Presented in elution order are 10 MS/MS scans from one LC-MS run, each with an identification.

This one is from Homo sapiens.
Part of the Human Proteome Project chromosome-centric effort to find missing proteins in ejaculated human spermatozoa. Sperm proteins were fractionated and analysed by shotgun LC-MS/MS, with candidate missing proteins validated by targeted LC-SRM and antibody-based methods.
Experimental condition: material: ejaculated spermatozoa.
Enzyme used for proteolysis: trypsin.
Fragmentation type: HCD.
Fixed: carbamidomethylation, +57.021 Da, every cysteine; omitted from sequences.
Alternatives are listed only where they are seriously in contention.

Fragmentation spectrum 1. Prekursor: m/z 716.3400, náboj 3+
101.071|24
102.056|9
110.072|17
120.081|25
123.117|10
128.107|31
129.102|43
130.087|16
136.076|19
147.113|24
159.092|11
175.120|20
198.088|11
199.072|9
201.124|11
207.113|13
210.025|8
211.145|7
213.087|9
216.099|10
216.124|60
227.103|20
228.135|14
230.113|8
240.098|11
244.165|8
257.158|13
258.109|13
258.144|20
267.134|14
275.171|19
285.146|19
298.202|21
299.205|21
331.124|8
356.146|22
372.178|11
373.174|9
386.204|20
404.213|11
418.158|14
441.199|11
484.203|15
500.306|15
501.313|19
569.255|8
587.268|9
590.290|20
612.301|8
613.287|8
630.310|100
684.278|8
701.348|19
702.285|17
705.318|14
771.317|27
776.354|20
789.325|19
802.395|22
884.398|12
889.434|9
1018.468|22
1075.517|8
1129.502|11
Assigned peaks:
147.113: y1 +K
275.171: y2 +Q
404.213: y3 +E
267.134: y4^2+ +E
630.310: y5 +P
701.348: y6 +A
802.395: y7 +T
1018.468: y9 +SE
285.146: b2 +(ac)-LE
372.178: b3 +S
587.268: b5 +SQ
702.285: b6 +D
789.325: b7 +S
129.102: y1-H2O
130.087: y1-NH3
258.144: y2-NH3
386.204: y3-H2O
612.301: y5-H2O
613.287: y5-NH3
1129.502: y10-NH3
441.199: b4-H2O
569.255: b5-H2O
684.278: b6-H2O
771.317: b7-H2O
884.398: b8-H2O
128.107: a1
198.088: int(SQ-H2O)
201.124: int(SL)
216.099: int(SQ)
227.103: int(PE)
228.135: int(VQ)
230.113: int(EQ-CO)
240.098: int(EQ-H2O)
258.109: int(EQ)
331.124: int(SQD)
356.146: int(PEE)
418.158: int(SSQD)
484.203: int(PEEQ)
101.071: imm. Q
102.056: imm. E
Likeliest peptide: (ac)-LESSQDSLVQSETAPEEQK (very strong, 99%)
Calculated monoisotopic mass: 2145.9914 Da
Bonds covered: 13 of 18

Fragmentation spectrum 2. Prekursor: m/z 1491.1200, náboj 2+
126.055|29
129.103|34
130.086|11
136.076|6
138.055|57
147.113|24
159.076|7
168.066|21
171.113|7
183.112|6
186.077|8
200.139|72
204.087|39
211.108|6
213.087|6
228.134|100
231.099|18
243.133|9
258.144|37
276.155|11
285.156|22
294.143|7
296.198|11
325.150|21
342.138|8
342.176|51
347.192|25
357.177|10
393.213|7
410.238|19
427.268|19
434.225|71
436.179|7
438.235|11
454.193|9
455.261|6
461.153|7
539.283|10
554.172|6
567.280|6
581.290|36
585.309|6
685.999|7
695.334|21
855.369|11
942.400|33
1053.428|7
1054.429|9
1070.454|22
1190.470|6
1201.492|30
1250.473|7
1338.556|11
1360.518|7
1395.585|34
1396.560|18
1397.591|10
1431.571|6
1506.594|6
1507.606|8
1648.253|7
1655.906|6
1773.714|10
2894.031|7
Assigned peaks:
147.113: y1 +K
276.155: y2 +E
347.192: y3 +A
434.225: y4 +S
581.290: y5 +F
695.334: y6 +N
855.369: y7 +C
942.400: y8 +S
1070.454: y9 +Q
1201.492: y10 +M
1338.556: y11 +H
1395.585: y12 +G
1773.714: y15 +SYQ
228.134: b2 +NL
285.156: b3 +G
342.176: b4 +G
455.261: b5 +L
129.103: y1-H2O
130.086: y1-NH3
258.144: y2-H2O
1053.428: y9-NH3
1506.594: y13-NH3
211.108: b2-NH3
325.150: b4-NH3
438.235: b5-NH3
567.280: b6-NH3
1190.470: b11-NH3
1054.429: b19-H2O^2+
200.139: a2
427.268: a5
159.076: int(SA)
171.113: int(LG)
213.087: int(ET-H2O)
231.099: int(ET)
243.133: int(LE)
357.177: int(GGLE)
436.179: int(SYQG)
461.153: int(TEDD)
136.076: imm. Y
1507.606: y13-NH3 M+1
Likeliest peptide: NLGGLETEDDYSYQGHMQSCNFSAEK isolated at M+1 (strong, 85%)
Calculated monoisotopic mass: 2979.2287 Da
Bonds covered: 17 of 25

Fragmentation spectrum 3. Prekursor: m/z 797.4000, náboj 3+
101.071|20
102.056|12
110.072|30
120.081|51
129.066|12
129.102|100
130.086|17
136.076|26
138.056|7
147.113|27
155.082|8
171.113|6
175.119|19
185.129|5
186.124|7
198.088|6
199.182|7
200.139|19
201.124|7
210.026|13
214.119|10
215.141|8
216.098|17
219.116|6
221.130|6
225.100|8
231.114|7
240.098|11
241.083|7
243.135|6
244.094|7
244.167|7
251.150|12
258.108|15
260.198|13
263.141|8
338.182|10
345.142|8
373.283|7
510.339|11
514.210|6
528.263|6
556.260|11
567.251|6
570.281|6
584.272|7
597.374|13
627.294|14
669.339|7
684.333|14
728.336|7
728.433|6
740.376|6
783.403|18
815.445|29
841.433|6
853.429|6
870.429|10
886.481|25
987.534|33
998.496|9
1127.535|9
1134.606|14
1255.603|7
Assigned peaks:
147.113: y1 +K
260.198: y2 +L
373.283: y3 +L
510.339: y4 +H
597.374: y5 +S
815.445: y7 +SM
886.481: y8 +A
987.534: y9 +T
1134.606: y10 +F
853.429: y15^2+
200.139: b2 +AK
221.130: b5^2+ +GPS
570.281: b6 +E
684.333: b7 +N
783.403: b8 +V
870.429: b9 +S
998.496: b10 +Q
1127.535: b11 +E
1255.603: b12 +Q
129.102: y1-H2O
130.086: y1-NH3
120.081: b3-H2O^2+
155.082: int(GP)
186.124: int(KG)
198.088: int(SQ-H2O)
214.119: int(NV)
216.098: int(SQ)
225.100: int(SH)
240.098: int(QE-H2O)
244.094: int(EN)
251.150: int(HL)
258.108: int(QE)
338.182: int(SHL)
345.142: int(SQE)
101.071: imm. Q
102.056: imm. E
110.072: imm. H
Likeliest peptide: AKGPSENVSQEQFTASMSHLLK isolated at M+1 (strong, 90%)
Calculated monoisotopic mass: 2388.1744 Da
Bonds covered: 17 of 21

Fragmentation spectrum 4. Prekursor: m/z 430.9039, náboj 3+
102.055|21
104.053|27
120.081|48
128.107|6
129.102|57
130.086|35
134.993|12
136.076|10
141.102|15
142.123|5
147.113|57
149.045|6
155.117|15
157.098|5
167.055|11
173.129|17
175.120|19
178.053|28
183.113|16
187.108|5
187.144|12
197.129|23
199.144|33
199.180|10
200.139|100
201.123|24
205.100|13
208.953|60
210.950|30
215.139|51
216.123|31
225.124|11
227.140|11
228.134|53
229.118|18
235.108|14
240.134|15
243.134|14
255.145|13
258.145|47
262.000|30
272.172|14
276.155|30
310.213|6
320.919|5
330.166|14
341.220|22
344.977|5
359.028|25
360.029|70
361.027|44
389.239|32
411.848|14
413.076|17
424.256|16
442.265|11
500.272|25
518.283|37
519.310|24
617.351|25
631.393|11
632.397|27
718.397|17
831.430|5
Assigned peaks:
147.113: y1 +K
276.155: y2 +E
389.239: y3 +L
518.283: y4 +E
617.351: y5 +V
718.397: y6 +T
228.134: b2 +NI
341.220: b3 +L
442.265: b4 +T
129.102: y1-H2O
130.086: y1-NH3
258.145: y2-H2O
500.272: y4-H2O
831.430: y7-H2O
424.256: b4-H2O
200.139: a2
330.166: int(TVE)
102.055: imm. E
104.053: imm. M
Likeliest peptide: NILTMTVELEK (very strong, 99%)
Calculated monoisotopic mass: 1289.6901 Da
Bonds covered: 9 of 10

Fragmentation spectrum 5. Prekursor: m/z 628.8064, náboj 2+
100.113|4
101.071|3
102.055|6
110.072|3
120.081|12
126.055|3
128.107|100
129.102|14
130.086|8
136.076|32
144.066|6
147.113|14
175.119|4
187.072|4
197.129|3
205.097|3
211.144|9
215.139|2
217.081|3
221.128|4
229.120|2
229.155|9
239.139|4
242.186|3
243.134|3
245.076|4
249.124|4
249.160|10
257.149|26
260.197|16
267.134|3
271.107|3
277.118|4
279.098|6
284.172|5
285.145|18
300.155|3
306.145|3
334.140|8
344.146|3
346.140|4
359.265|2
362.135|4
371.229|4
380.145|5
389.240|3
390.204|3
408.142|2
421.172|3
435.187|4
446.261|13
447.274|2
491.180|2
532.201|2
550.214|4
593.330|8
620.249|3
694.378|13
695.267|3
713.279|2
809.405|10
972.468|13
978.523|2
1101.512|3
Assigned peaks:
147.113: y1 +K
260.197: y2 +L
389.240: y3 +E
446.261: y4 +G
593.330: y5 +F
694.378: y6 +T
809.405: y7 +D
972.468: y8 +Y
1101.512: y9 +E
285.145: b2 +(ac)-IE
129.102: y1-H2O
130.086: y1-NH3
242.186: y2-H2O
371.229: y3-H2O
267.134: b2-H2O
128.107: a1
257.149: a2
187.072: int(GE)
205.097: int(FG)
215.139: int(EL-CO)
217.081: int(DT)
221.128: int(TF-CO)
243.134: int(EL)
249.124: int(TF)
279.098: int(YD)
300.155: int(GEL)
306.145: int(TFG)
334.140: int(FGE)
362.135: int(YDT-H2O)
380.145: int(YDT)
408.142: int(EYD)
421.172: int(DTFG)
435.187: int(TFGE)
102.055: imm. E
120.081: imm. F
136.076: imm. Y
Likeliest peptide: (ac)-IEYDTFGELK (very strong, 99%)
Calculated monoisotopic mass: 1255.5972 Da
Bonds covered: 9 of 9

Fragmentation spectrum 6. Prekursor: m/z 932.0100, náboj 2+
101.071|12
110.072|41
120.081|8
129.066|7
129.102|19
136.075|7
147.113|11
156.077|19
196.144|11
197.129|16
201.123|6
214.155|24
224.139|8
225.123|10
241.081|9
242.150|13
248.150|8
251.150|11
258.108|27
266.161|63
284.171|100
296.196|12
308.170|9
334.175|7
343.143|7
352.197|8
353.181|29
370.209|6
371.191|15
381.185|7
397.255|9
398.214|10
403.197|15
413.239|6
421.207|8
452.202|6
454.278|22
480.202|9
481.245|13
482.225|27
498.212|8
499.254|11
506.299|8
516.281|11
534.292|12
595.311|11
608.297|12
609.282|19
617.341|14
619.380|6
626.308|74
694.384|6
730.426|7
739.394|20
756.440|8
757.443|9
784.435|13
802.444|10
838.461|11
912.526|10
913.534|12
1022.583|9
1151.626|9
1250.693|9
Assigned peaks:
147.113: y1 +K
284.171: y2 +H
398.214: y3 +N
626.308: y5 +PM
739.394: y6 +L
838.461: y7 +V
1022.583: y9 +AI
1151.626: y10 +E
1250.693: y11 +V
242.150: b2 +QI
370.209: b3 +Q
499.254: b4 +E
129.102: y1-H2O
266.161: y2-H2O
381.185: y3-NH3
609.282: y5-NH3
617.341: y11-NH3^2+
224.139: b2-H2O
225.123: b2-NH3
352.197: b3-H2O
353.181: b3-NH3
481.245: b4-H2O
482.225: b4-NH3
595.311: b5-NH3
694.384: b6-NH3
101.071: a1
214.155: a2
258.108: int(QE)
343.143: int(PMN)
371.191: int(IQE)
413.239: int(LVEA)
480.202: int(PMNH)
110.072: imm. H
Likeliest peptide: QIQELVEAIVLPMNHK isolated at M+1 (strong, 90%)
Calculated monoisotopic mass: 1861.0132 Da
Bonds covered: 12 of 15

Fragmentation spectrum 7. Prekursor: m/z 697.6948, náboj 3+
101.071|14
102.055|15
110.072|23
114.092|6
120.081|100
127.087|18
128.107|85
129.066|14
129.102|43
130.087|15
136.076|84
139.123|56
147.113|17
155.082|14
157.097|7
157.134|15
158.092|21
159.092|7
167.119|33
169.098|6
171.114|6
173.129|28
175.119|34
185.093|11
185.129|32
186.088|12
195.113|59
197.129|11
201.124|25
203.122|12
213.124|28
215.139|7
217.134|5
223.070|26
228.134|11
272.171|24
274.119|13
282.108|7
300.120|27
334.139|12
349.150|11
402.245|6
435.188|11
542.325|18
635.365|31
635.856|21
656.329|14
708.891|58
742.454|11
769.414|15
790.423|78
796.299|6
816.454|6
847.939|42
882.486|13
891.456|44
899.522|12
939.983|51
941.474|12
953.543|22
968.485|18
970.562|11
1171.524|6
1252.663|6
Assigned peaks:
175.119: y1 +R
272.171: y2 +P
542.325: y4 +NR
899.522: y7 +LLM
970.562: y8 +A
635.365: y11^2+ +GEI
708.891: y12^2+ +F
790.423: y13^2+ +Y
847.939: y14^2+ +D
891.456: y15^2+ +S
939.983: y16^2+ +P
968.485: y17^2+ +G
213.124: b2 +(ac)-LG
158.092: y1-NH3
656.329: y5-NH3
769.414: y6-NH3
882.486: y7-NH3
953.543: y8-NH3
195.113: b2-H2O
128.107: a1
185.129: a2
127.087: int(GP-CO)
155.082: int(GP)
157.097: int(PS-CO)
185.093: int(PS)
282.108: int(PSD-H2O)
300.120: int(PSD)
334.139: int(FGE)
102.055: imm. E
120.081: imm. F
136.076: imm. Y
Likeliest peptide: (ac)-LGPSDYFGEIALLMNRPR (very strong, 99%)
Calculated monoisotopic mass: 2090.0619 Da
Bonds covered: 12 of 17

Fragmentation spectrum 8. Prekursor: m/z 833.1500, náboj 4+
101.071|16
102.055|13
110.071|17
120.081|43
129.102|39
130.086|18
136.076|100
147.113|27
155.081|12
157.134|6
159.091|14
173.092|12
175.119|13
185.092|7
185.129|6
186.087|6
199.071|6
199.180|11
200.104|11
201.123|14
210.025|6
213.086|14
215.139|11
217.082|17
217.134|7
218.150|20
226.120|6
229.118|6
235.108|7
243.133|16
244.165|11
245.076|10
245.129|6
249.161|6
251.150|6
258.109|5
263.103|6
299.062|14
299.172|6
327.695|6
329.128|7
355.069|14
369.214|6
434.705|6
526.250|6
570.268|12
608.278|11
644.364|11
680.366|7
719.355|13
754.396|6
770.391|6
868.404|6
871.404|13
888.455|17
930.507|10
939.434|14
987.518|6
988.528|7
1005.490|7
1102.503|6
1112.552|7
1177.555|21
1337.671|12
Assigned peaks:
147.113: y1 +K
218.150: y2 +A
680.366: y6
1005.490: y9 +THS
1177.555: y11 +GD
719.355: y13^2+ +FL
329.128: b3 +(carb)-GPM
570.268: b6 +AGI
754.396: b8 +LA
129.102: y1-H2O
130.086: y1-NH3
201.123: y2-NH3
1102.503: y10-H2O
102.055: imm. E
110.071: imm. H
120.081: imm. F
136.076: imm. Y
Likeliest peptide: (carb)-GPMAGILAYTEDEVVSTDFLGDTHSSIFDAK (strong, 90%)
Calculated monoisotopic mass: 3328.5446 Da
Bonds covered: 9 of 30

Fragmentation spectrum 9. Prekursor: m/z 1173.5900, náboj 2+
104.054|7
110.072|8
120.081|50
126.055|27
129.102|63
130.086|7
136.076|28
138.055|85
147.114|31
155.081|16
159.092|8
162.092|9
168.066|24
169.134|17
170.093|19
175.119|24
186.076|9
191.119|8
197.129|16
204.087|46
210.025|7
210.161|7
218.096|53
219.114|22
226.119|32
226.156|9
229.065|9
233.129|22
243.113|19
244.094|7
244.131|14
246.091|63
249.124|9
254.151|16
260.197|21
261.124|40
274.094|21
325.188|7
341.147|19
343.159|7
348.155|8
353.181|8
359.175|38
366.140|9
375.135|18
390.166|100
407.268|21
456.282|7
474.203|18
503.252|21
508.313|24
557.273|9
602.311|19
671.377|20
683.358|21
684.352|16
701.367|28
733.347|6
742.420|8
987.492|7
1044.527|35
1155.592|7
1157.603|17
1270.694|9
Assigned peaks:
147.114: y1 +K
260.197: y2 +L
407.268: y3 +F
508.313: y4 +T
671.377: y5 +Y
742.420: y6 +A
987.492: y9 +GGM
1044.527: y10 +G
1157.603: y11 +I
1270.694: y12 +I
246.091: b2 +NM
359.175: b3 +L
474.203: b4 +D
701.367: b6 +KV
129.102: y1-H2O
130.086: y1-NH3
229.065: b2-NH3
683.358: b6-H2O
218.096: a2
375.135: int(NEM)
456.282: int(LDKV)
104.054: imm. M
120.081: imm. F
136.076: imm. Y
Likeliest peptide: NMLDKVNEMIIGGGMAYTFLK isolated at M+1 (strong, 90%)
Calculated monoisotopic mass: 2344.1629 Da
Bonds covered: 14 of 20

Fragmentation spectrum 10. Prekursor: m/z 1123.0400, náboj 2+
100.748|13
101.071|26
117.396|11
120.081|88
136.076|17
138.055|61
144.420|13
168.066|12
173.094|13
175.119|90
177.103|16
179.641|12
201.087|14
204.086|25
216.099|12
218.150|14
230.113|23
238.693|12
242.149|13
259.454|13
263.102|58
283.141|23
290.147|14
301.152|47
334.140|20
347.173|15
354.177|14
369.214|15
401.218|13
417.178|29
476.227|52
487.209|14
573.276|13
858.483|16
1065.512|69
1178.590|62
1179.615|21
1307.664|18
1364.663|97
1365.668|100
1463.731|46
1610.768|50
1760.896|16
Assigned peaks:
175.119: y1 +R
290.147: y2 +D
476.227: y3 +W
1065.512: y8
1178.590: y9 +L
1364.663: y11 +GE
1463.731: y12 +V
263.102: b2 +FD
334.140: b3 +A
417.178: b4-H2O
173.094: int(AT)
216.099: int(SQ)
230.113: int(TQ)
283.141: int(ATQ-H2O)
301.152: int(ATQ)
347.173: int(QAF)
101.071: imm. Q
120.081: imm. F
1365.668: y11 M+1
Likeliest peptide: FDATQAFVGELSQFNIWDR isolated at M+1 (strong, 90%)
Calculated monoisotopic mass: 2243.0647 Da
Bonds covered: 9 of 18